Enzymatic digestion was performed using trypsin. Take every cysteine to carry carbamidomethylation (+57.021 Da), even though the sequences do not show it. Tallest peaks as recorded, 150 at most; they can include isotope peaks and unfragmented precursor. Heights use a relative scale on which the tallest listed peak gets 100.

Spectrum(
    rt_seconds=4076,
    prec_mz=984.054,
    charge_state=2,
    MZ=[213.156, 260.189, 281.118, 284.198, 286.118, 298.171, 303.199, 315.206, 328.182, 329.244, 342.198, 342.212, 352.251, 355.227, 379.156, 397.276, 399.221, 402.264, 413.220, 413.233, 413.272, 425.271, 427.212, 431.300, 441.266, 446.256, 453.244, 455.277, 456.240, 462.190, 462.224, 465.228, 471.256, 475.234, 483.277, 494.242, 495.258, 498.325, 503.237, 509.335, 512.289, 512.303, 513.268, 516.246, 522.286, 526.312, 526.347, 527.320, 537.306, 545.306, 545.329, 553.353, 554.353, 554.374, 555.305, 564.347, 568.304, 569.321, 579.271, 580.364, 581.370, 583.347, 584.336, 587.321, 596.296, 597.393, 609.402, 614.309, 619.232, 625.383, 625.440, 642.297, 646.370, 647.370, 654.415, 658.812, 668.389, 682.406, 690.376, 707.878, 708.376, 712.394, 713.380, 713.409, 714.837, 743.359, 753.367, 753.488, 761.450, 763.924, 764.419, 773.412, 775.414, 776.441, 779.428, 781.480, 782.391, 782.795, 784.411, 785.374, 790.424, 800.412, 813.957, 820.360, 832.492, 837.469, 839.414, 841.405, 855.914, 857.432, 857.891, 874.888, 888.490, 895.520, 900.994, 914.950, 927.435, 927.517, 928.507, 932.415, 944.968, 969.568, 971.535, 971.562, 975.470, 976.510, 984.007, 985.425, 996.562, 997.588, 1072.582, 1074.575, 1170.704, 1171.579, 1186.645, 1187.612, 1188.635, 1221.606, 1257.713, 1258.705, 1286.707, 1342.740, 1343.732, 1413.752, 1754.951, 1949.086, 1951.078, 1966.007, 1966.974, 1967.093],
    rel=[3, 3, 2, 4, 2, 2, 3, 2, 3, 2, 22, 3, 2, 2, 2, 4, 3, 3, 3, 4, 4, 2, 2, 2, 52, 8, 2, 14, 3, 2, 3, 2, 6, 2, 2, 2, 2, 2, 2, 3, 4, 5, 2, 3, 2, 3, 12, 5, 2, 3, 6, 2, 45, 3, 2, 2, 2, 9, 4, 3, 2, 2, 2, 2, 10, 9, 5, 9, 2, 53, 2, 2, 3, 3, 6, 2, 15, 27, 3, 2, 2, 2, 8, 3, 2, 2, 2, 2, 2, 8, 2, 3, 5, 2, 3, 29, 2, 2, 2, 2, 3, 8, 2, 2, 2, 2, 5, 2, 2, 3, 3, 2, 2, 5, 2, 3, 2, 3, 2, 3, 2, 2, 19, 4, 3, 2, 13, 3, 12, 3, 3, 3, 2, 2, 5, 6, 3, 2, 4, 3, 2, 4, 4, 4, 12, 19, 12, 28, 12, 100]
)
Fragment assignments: 1967.093 parent, 625.383 b6, 441.266 b4, 554.353 b5, 781.480 b8, 682.406 b7, 342.198 b3, 971.535 y9, 996.562 b10, 1754.951 y17, 597.393 a6, 446.256 y4, 763.924 y15(2+), 654.415 a7, 545.329 y5, 895.520 b9, 527.320 y5-18, 775.414 y7, 1186.645 y11, 413.272 a4, 1343.732 y13+i, 1342.740 y13, 1413.752 y14, 646.370 y6, 213.156 b2, 328.182 internal VEV, 399.221 internal VDAI, 927.517 y18(2+), 647.370 y6+i, 1072.582 y10, 753.488 a8, 764.419 y15(2+)+i
Peptide candidates:
1. LVEVIAGVNTPVETVDAIK, 0.99
PTMs: none | Chemical formula: C88H151N21O29 | Calculated monoisotopic mass: 1966.0987 Da | Explained intensity: 53% | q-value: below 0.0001 | Order not fixed by the main ion series: P11-V12, D16-K19